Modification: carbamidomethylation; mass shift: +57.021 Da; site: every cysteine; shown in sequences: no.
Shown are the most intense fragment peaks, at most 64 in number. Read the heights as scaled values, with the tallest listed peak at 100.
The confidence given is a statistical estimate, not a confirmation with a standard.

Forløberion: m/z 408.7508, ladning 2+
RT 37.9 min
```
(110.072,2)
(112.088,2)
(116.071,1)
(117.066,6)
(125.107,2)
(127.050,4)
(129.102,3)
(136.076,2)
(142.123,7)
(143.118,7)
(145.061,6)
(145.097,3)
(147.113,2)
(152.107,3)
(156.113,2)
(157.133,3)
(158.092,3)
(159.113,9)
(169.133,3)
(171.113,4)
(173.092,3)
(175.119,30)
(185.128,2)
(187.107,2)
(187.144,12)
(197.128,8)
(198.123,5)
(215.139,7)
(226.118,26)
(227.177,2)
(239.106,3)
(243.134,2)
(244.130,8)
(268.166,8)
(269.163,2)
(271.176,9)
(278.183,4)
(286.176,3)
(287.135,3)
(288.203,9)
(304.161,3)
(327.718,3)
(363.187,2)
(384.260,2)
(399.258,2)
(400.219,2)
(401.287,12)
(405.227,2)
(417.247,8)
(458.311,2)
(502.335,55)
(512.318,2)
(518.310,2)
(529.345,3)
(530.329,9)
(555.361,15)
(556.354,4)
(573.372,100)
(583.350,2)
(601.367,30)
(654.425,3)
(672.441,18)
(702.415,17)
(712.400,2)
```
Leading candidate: GSVATILR (firm)
Modifications: none
Molecular formula: C35H65N11O11
Precursor error: +0.7 ppm
Share of listed intensity explained: 74%
Bonds covered: 6 of 7
Neutral mass: 815.487 Da
Order taken from the database: G1-S2
Fragment ions: imm R-NH3 = 112.09 | a2 = 117.07 | b2-H2O = 127.05 | internal VA-CO = 143.12 | b2 = 145.06 | internal AT-CO = 145.10 | y1-NH3 = 158.09 | internal SV-CO = 159.11 | internal VA = 171.11 | internal AT = 173.09 | y1 = 175.12 | internal SV = 187.11 | internal TI-CO = 187.14 | internal TI-H2O = 197.13 | internal TI = 215.14 | b3-H2O = 226.12 | internal IL = 227.18 | b3 = 244.13 | internal ATI-H2O = 268.17 | y2-NH3 = 271.18 | y5-H2O²⁺ = 278.18 | internal ATI = 286.18 | y2 = 288.20 | y6-H2O²⁺ = 327.72 | y3-NH3 = 384.26 | internal ATIL = 399.26 | y3 = 401.29 | y4 = 502.34 | y5-H2O = 555.36 | y5 = 573.37 | y6-H2O = 654.43 | y6 = 672.44

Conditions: Peptides were produced with trypsin as the protease. MS2 spectra: HCD, acquired on Q Exactive.